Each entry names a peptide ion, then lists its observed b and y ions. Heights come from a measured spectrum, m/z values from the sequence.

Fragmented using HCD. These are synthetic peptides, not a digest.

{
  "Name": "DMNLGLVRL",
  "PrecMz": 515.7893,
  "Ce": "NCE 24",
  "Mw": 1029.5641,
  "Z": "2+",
  "peaks": [[132.102,260,"y1"],[247.075,210,"b2"],[288.203,150,"y2"],[361.118,509,"b3"],[387.271,200,"y3"],[392.756,100,"y7++"],[450.242,80,"b8++"],[458.276,30,"y8++"],[474.202,180,"b4"],[500.355,110,"y4"],[531.223,40,"b5"],[557.377,999,"y5"],[644.307,40,"b6"],[670.461,220,"y6"],[743.376,10,"b7"],[784.504,380,"y7"]]
}

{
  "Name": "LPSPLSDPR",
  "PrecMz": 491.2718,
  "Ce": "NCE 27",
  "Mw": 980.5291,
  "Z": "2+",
  "peaks": [[175.119,20,"y1"],[211.144,60,"b2"],[272.172,999,"y2"],[298.176,60,"b3"],[342.687,50,"y6++"],[386.203,20,"y7++"],[434.730,100,"y8++"],[474.231,10,"y4"],[587.315,10,"y5"],[684.367,120,"y6"],[710.372,370,"b7"],[771.400,110,"y7"],[868.452,30,"y8"]]
}

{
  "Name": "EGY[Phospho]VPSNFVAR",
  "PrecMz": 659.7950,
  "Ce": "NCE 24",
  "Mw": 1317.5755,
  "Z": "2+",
  "peaks": [[175.119,20,"y1"],[246.156,50,"y2"],[345.224,40,"y3"],[395.714,110,"y7++"],[430.101,160,"b3"],[445.248,30,"y8++"],[492.293,40,"y4"],[529.169,140,"b4"],[606.336,30,"y5"],[693.368,40,"y6"],[790.421,999,"y7"],[889.489,80,"y8"],[1132.519,10,"y9"]]
}

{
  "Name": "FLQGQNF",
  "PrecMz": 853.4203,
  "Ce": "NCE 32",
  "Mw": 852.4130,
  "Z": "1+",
  "peaks": [[166.086,250,"y1"],[261.160,999,"b2"],[280.129,919,"y2"],[389.218,999,"b3"],[408.188,140,"y3"],[446.240,420,"b4"],[465.209,210,"y4"],[574.298,210,"b5"],[593.268,290,"y5"]]
}

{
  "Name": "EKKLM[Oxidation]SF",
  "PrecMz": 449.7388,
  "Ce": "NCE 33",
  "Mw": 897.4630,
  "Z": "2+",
  "peaks": [[166.086,999,"y1"],[253.118,649,"y2"],[323.683,30,"b5++"],[367.199,150,"b6++"],[385.217,70,"y6++"],[386.240,130,"b3"],[400.154,80,"y3"],[499.324,60,"b4"],[513.238,30,"y4"],[641.333,310,"y5"],[646.359,40,"b5"],[733.391,190,"b6"],[769.428,50,"y6"]]
}

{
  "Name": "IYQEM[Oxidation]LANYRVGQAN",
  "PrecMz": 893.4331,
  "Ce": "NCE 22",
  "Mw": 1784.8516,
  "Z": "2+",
  "peaks": [[133.061,60,"y1"],[204.098,200,"y2"],[277.155,230,"b2"],[332.156,130,"y3"],[389.178,390,"y4"],[405.213,410,"b3"],[488.246,519,"y5"],[534.256,240,"b4"],[644.347,859,"y6"],[649.814,40,"b10++"],[681.291,380,"b5"],[691.330,60,"y12++"],[699.348,50,"b11++"],[727.858,60,"b12++"],[755.359,929,"y13++"],[791.888,779,"b13++"],[794.375,440,"b6"],[807.411,629,"y7"],[827.406,999,"b14++"],[836.891,320,"y14++"],[921.454,929,"y8"],[979.455,260,"b8"],[992.491,909,"y9"],[1105.575,450,"y10"],[1142.519,310,"b9"],[1252.610,300,"y11"],[1298.620,320,"b10"],[1381.653,340,"y12"],[1397.688,320,"b11"],[1454.710,80,"b12"],[1509.711,80,"y13"],[1582.768,40,"b13"]]
}

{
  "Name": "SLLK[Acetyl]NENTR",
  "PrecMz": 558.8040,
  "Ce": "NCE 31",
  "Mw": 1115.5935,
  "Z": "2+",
  "peaks": [[175.119,70,"y1"],[201.123,490,"b2"],[276.167,50,"y2"],[314.207,80,"b3"],[390.210,120,"y3"],[402.204,150,"y6++"],[458.746,320,"y7++"],[484.313,50,"b4"],[515.288,30,"y8++"],[519.252,170,"y4"],[633.295,999,"y5"],[803.401,959,"y6"],[916.485,709,"y7"]]
}

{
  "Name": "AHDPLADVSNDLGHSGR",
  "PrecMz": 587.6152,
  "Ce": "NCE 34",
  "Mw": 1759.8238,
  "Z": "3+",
  "peaks": [[175.119,80,"y1"],[209.103,999,"b2"],[228.619,110,"y4++"],[232.140,80,"y2"],[257.130,80,"y5++"],[313.672,80,"y6++"],[319.172,260,"y3"],[324.130,759,"b3"],[360.669,20,"b7++"],[371.186,30,"y7++"],[428.207,60,"y8++"],[456.231,130,"y4"],[471.723,130,"y9++"],[513.253,669,"y5"],[521.257,80,"y10++"],[534.267,100,"b5"],[605.304,110,"b6"],[614.289,110,"y12++"],[626.337,390,"y6"],[670.831,30,"y13++"],[719.358,290,"y14++"],[720.331,360,"b7"],[741.364,210,"y7"],[776.871,30,"y15++"],[819.400,170,"b8"],[855.407,240,"y8"],[942.439,519,"y9"],[1041.507,180,"y10"],[1135.501,60,"b11"],[1156.534,250,"y11"],[1227.571,330,"y12"],[1340.655,70,"y13"]]
}

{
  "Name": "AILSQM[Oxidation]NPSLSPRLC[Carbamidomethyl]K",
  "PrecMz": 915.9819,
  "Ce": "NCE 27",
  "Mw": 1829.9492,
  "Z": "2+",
  "peaks": [[147.113,30,"y1"],[185.128,240,"b2"],[298.213,190,"b3"],[307.143,70,"y2"],[385.245,70,"b4"],[420.228,70,"y3"],[513.303,50,"b5"],[576.329,30,"y4"],[586.316,30,"y10++"],[659.834,60,"y11++"],[660.339,160,"b6"],[673.381,490,"y5"],[723.863,130,"y12++"],[760.413,659,"y6"],[767.379,689,"y13++"],[774.381,130,"b7"],[823.921,669,"y14++"],[842.929,80,"b15++"],[873.497,110,"y7"],[958.466,30,"b9"],[960.530,130,"y8"],[1057.582,999,"y9"],[1071.550,80,"b10"],[1158.582,100,"b11"],[1171.625,380,"y10"],[1318.661,210,"y11"],[1446.719,100,"y12"],[1524.820,50,"b14"],[1533.751,190,"y13"],[1646.835,30,"y14"]]
}

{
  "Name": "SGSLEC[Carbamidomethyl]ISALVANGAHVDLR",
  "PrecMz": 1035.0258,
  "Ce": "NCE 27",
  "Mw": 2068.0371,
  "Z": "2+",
  "peaks": [[175.119,176,"y1"],[288.203,764,"y2"],[403.230,235,"y3"],[474.219,176,"b5"],[502.298,118,"y4"],[634.250,235,"b6"],[639.357,235,"y5"],[747.334,118,"b7"],[767.416,353,"y7"],[798.420,118,"y15++"],[834.366,118,"b8"],[862.941,235,"y16++"],[881.459,353,"y8"],[905.403,176,"b9"],[952.496,999,"y9"],[1018.487,235,"b10"],[1051.564,529,"y10"],[1117.556,176,"b11"],[1164.648,411,"y11"],[1235.686,294,"y12"],[1322.718,823,"y13"],[1435.802,118,"y14"],[1595.832,176,"y15"],[1666.822,59,"b17"],[1781.849,118,"b18"]]
}

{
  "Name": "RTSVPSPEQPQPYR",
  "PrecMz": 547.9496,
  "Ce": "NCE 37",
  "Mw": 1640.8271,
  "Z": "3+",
  "peaks": [[175.119,90,"y1"],[218.121,10,"y3++"],[271.158,20,"b5++"],[330.677,110,"y5++"],[338.182,10,"y2"],[345.188,40,"b3"],[363.201,20,"b7++"],[427.722,20,"b8++"],[435.235,370,"y3"],[444.257,420,"b4"],[507.754,30,"y8++"],[541.309,10,"b5"],[563.294,60,"y4"],[628.341,579,"b6"],[660.346,999,"y5"],[788.405,130,"y6"],[854.437,230,"b8"],[917.448,70,"y7"],[982.495,90,"b9"],[1014.500,60,"y8"]]
}

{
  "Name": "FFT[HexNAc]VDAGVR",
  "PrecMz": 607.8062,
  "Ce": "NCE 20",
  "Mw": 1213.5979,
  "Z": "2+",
  "peaks": [[175.119,20,"y1"],[295.144,999,"b2"],[331.209,40,"y3"],[402.246,270,"y4"],[517.273,320,"y5"],[599.271,90,"b3"],[616.341,470,"y6"],[920.468,260,"y7"]]
}